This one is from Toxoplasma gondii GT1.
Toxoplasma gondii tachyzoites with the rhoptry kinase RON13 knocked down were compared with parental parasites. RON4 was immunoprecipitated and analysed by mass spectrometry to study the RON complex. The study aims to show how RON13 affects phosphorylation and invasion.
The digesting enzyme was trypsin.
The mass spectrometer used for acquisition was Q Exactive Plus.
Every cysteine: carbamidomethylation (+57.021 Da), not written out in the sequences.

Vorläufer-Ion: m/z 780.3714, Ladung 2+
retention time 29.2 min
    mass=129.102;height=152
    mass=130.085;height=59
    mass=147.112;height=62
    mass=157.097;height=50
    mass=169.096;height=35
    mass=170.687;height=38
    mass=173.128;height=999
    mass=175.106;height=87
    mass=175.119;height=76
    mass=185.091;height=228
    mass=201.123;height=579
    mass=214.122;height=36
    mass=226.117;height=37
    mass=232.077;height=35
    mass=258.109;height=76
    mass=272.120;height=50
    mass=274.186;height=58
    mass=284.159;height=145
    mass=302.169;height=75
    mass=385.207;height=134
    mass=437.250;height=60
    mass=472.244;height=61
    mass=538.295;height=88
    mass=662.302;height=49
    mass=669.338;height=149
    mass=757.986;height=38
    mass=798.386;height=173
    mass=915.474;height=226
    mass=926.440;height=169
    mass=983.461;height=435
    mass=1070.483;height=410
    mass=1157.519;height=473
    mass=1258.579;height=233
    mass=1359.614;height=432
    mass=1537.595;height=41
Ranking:
#1 TVTTSSGQEMTYVR (confident, 99%)
Modifications: none
Chemical formula: C64H106N18O25S
Calculated monoisotopic mass: 1558.7297 Da
Precursor mass error: -0.9 ppm
Intensity explained: 80%
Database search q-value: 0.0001
Source protein: Glycogen debranching enzyme (TGGT1_226910, S7UWU6)
Residues: 1623-1636
Order taken from the database: T1-V2
Peak labels: a2 173.128, y1 175.119, b2 201.123, internal QE 258.109, y2 274.186, b3-H2O 284.159, b3 302.169, b4-H2O 385.207, y3 437.250, b5-H2O 472.244, y4 538.295, y5 669.338, y6 798.386, y7 926.440, y8 983.461, y9 1070.483, y10 1157.519, y11 1258.579, y12 1359.614